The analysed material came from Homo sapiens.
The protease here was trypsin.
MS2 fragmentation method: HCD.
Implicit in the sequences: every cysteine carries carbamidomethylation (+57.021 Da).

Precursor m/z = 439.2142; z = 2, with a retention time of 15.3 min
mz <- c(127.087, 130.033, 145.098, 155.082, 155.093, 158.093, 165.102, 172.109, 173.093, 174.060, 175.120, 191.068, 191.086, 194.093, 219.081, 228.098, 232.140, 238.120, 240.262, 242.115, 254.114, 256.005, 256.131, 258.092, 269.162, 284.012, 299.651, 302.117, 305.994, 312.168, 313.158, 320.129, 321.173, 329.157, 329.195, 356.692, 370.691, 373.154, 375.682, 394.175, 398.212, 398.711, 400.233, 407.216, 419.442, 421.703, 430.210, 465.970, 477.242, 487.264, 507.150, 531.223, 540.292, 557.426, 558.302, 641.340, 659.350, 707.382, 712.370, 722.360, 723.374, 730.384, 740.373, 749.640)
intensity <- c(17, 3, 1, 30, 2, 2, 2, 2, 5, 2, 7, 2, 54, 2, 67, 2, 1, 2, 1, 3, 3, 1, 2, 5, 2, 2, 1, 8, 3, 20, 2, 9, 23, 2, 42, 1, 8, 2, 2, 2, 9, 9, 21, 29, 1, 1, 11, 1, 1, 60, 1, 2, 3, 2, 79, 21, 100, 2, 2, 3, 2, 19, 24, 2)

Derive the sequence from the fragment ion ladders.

A precursor at m/z 439.2142 with charge 2+ means a neutral mass of 876.414 Da.

y-ion series, C-terminus onward, starting at 19.018 (water plus a proton):
y1 175.120: +156.102 = R
y2 232.140: +57.020 = G
y3 329.195: +97.055 = P
y4 400.233: +71.038 = A
y5 487.264: +87.031 = S
y6 558.302: +71.038 = A
y7 659.350: +101.048 = T
y8 730.384: +71.034 = A
Going from the last y ion to the whole peptide (MH+): 147.04 = M(+15.99)

b ladder (N-terminus first), start = proton (1.007):
b2 219.081: +218.074 = a gap consistent with A + M(+15.99), or M + S
b3 320.129: +101.048 = T

Result: M[Oxidation]ATASAPGR, 876.412 Da (calculated).

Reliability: 99%
Assignments: int AT-CO at 145.098, b2-CH4SO at 155.082, y1-NH3 at 158.093, int AT at 173.093, y1 at 175.120, a2 at 191.086, b2 at 219.081, y2 at 232.140, b3-CH4SO at 256.131, b3-H2O at 302.117, y3-NH3 at 312.168, b3 at 320.129, y7-H2O++ at 321.173, y3 at 329.195, y8-H2O++ at 356.692, b4-H2O at 373.154, y4 at 400.233, p-CH4SO++ at 407.216, p-H2O++ at 430.210, y5 at 487.264, b6-H2O at 531.223, y6-H2O at 540.292, y6 at 558.302, y7-H2O at 641.340, y7 at 659.350, y8-H2O at 712.370, y8 at 730.384